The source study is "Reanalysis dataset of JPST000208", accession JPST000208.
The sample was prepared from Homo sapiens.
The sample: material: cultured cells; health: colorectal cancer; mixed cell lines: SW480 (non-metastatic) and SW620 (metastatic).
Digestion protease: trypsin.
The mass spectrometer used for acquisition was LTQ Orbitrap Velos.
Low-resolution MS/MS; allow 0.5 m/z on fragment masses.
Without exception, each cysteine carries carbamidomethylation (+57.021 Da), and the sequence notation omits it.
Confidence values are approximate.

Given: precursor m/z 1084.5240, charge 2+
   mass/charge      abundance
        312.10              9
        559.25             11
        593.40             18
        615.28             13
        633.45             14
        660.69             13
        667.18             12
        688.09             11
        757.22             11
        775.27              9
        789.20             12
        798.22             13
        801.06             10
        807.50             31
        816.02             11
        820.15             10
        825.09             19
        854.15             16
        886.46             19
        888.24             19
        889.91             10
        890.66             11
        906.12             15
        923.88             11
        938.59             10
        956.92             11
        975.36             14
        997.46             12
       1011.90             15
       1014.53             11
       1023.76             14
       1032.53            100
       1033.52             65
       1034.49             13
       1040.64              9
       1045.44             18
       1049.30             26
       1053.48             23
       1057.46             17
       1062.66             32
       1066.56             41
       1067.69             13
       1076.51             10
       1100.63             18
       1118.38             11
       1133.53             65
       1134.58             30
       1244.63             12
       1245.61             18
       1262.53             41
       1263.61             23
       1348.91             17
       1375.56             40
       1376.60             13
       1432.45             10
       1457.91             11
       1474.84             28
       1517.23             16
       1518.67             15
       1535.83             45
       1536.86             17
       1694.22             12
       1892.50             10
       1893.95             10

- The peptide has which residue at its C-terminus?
  K (lysine).

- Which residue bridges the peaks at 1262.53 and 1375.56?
  Gap: 113.03 | Match: leucine or isoleucine (L/I) | Residue mass: 113.08

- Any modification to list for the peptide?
  No reportable modification.

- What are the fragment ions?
  - 593.40: y5
- 807.50: y7
- 1032.53: y9
- 1133.53: y10
- 1262.53: y11
- 1375.56: y12
- 1535.83: y13
- 825.09: y14(2+)
- 997.46: y17(2+)
- 633.45: b6
- 1474.84: b13
- 1014.53: y9-18
- 1244.63: y11-18
- 1245.61: y11-17
- 1518.67: y13-17
- 615.28: b6-18
- 775.27: b7-18
- 888.24: b8-18
- 1118.38: b10-18
- 1033.52: y9 13C
- 1134.58: y10 13C
- 1263.61: y11 13C
- 1376.60: y12 13C
- 1536.86: y13 13C

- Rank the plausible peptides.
  SSESELCIETPKLTTSEEK 99%

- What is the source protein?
  E3 ubiquitin-protein ligase HUWE1 (HUWE1, Q7Z6Z7), residues 3233 to 3251.

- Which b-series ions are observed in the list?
  b6 and b13.